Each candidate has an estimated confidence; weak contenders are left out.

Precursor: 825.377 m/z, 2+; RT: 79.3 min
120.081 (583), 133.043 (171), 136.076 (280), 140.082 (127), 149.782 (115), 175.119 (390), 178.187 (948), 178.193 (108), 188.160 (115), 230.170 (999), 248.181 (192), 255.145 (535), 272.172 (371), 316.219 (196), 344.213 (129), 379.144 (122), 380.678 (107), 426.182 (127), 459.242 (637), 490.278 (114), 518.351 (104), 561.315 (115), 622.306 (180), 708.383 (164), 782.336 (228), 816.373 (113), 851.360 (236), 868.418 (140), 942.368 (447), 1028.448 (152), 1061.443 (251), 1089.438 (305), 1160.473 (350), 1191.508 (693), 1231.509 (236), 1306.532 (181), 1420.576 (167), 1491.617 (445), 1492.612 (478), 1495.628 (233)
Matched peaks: 120.081 immonium F | 133.043 immonium C(cam) | 136.076 immonium Y | 175.119 y1 | 230.170 tag ion | 255.145 y2-NH3 | 272.172 y2 | 316.219 a1 | 344.213 b1 | 379.144 internal-C[+57.0215]FA | 459.242 b2 | 490.278 y4 | 561.315 y5 | 622.306 b3 | 708.383 y6 | 782.336 b4 | 816.373 precursor-H2O^2+ | 868.418 y7 | 942.368 b5 | 1028.448 y8 | 1061.443 a6 | 1089.438 b6 | 1160.473 b7 | 1191.508 y9 | 1231.509 b8 | 1306.532 y10
What it could be:
* [+229.1629]-NDYC[+57.0215]C[+57.0215]FAAFPR	0.99
PTMs: a TMT 6/10/11-plex tag on the N-terminus, carbamidomethylation on C4 and carbamidomethylation on C5 | Elemental formula: C70[13C]4H105N18[15N]O20S2 | Calculated monoisotopic mass: 1648.7329 Da | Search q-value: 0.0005 | Organism: Homo sapiens

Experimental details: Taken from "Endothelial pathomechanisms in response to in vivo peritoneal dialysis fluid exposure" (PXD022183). The biological source of the sample is Homo sapiens. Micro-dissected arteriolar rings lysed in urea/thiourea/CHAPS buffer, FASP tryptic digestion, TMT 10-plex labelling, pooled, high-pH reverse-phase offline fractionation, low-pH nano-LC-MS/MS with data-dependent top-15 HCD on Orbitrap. Peptides were produced with trypsin as the protease. The spectra come from Q Exactive, and fragmentation was by HCD.